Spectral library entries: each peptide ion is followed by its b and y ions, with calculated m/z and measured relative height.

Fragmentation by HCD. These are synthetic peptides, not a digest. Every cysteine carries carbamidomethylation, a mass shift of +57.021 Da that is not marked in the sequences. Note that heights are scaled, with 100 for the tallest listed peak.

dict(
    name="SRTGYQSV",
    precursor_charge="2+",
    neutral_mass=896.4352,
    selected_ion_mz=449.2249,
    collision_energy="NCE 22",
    peaks=[(693.331, 100, "b6"), (205.118, 71, "y2"), (780.363, 39, "b7"), (565.273, 29, "b5"), (390.685, 29, "b7^2"), (118.086, 23, "y1"), (347.169, 15, "b6^2"), (333.177, 7, "y3"), (244.140, 6, "b2"), (402.210, 3, "b4"), (654.309, 3, "y6"), (283.140, 1, "b5^2"), (345.188, 1, "b3"), (496.240, 1, "y4")]
)

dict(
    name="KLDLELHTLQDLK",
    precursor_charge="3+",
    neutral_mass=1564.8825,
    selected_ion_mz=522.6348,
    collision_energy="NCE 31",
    peaks=[(260.197, 100, "y2"), (653.854, 64, "b11^2"), (147.113, 32, "y1"), (719.401, 29, "y12^2"), (662.859, 27, "y11^2"), (717.414, 25, "y6"), (475.769, 15, "b8^2"), (242.186, 14, "b2"), (427.740, 12, "y7^2"), (484.282, 12, "y8^2"), (425.245, 11, "b7^2"), (710.396, 11, "b12^2"), (712.424, 11, "b6"), (605.346, 11, "y10^2"), (616.366, 10, "y5"), (854.473, 9, "y7"), (596.340, 8, "b10^2"), (599.340, 7, "b5"), (503.282, 6, "y4"), (357.213, 5, "b3"), (375.224, 5, "y3"), (532.311, 5, "b9^2"), (967.557, 3, "y8"), (548.803, 3, "y9^2"), (849.483, 3, "b7"), (470.297, 2, "b4"), (1063.615, 2, "b9"), (1096.600, 1, "y9"), (1306.700, 1, "b11"), (300.174, 1, "b5^2"), (1209.684, 1, "y10"), (359.211, 1, "y6^2"), (1324.711, 1, "y11")]
)

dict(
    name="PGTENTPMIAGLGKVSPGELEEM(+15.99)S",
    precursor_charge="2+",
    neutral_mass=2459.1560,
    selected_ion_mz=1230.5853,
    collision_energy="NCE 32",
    peaks=[(907.371, 100, "y8"), (600.262, 64, "b6"), (994.403, 49, "y9"), (941.440, 43, "b9"), (499.215, 35, "b5"), (828.356, 30, "b8"), (1012.477, 29, "b10"), (385.172, 28, "b4"), (1448.694, 24, "y14"), (1221.567, 23, "y11"), (1278.588, 13, "y12"), (256.129, 12, "b3"), (253.085, 12, "y2"), (624.255, 10, "y5"), (1553.799, 10, "b16"), (1466.767, 9, "b15"), (1519.731, 8, "y15"), (1069.498, 8, "b11"), (382.128, 6, "y3")]
)

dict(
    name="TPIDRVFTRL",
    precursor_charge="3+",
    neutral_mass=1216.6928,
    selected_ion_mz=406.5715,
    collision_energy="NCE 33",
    peaks=[(510.303, 100, "y8^2"), (453.761, 86, "y7^2"), (558.830, 49, "y9^2"), (396.248, 23, "y6^2"), (536.319, 8, "y4"), (635.388, 7, "y5"), (132.102, 6, "y1"), (389.251, 3, "y3"), (199.108, 2, "b2"), (829.457, 1, "b7"), (288.203, 1, "y2")]
)

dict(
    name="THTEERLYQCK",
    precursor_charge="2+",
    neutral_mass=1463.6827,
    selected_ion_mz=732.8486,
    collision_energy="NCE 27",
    peaks=[(239.114, 100, "b2"), (1226.583, 92, "y9"), (659.796, 47, "b10^2"), (307.143, 43, "y2"), (682.325, 43, "y10^2"), (1158.554, 38, "b9"), (711.349, 31, "y5"), (1030.495, 24, "b8"), (1125.536, 22, "y8"), (867.432, 21, "b7"), (867.451, 21, "y6"), (340.162, 20, "b3"), (598.265, 20, "y4"), (613.795, 19, "y9^2"), (579.781, 15, "b9^2"), (996.493, 13, "y7"), (435.202, 12, "y3"), (147.113, 8, "y1"), (469.204, 7, "b4"), (754.348, 7, "b6"), (1318.584, 5, "b10"), (515.751, 3, "b8^2")]
)

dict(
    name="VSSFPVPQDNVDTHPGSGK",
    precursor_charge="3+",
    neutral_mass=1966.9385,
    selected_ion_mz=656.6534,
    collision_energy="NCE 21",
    peaks=[(774.376, 100, "y15^2"), (891.426, 64, "y17^2"), (676.315, 48, "y13^2"), (187.108, 29, "b2"), (274.140, 12, "b3"), (847.910, 11, "y16^2"), (147.113, 4, "y1"), (445.241, 4, "y5"), (421.208, 4, "b4"), (725.850, 4, "y14^2"), (1351.624, 3, "y13"), (882.913, 2, "b17^2"), (617.329, 2, "b6"), (506.246, 2, "y10^2"), (683.347, 2, "y7")]
)